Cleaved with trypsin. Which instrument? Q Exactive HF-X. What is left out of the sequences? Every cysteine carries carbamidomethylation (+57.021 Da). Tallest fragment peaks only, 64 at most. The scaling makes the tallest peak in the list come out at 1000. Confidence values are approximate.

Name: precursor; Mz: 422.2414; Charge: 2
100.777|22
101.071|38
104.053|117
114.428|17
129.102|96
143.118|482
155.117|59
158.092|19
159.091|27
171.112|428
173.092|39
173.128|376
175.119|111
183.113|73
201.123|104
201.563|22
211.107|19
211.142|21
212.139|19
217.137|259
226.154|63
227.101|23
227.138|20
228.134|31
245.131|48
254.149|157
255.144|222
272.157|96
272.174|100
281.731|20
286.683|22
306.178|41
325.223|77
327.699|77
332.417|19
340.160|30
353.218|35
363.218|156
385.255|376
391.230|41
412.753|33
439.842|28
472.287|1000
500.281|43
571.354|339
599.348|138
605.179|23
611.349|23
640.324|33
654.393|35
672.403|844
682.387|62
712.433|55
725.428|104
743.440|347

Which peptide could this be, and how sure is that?
MLVDPLR, probable

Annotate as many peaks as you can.
385.255 y3; 217.137 a2; 599.348 y5; 104.053 Imm-M; 175.119 y1; 712.433 y6; 245.131 b2; 500.281 y4; 158.092 y1-NH3
Probably co-isolated: VATVSLPR (2+, m/z 421.76): 171.112 b2; 272.157 b3; 472.287 y4; 571.354 y5; 672.403 y6; 743.440 y7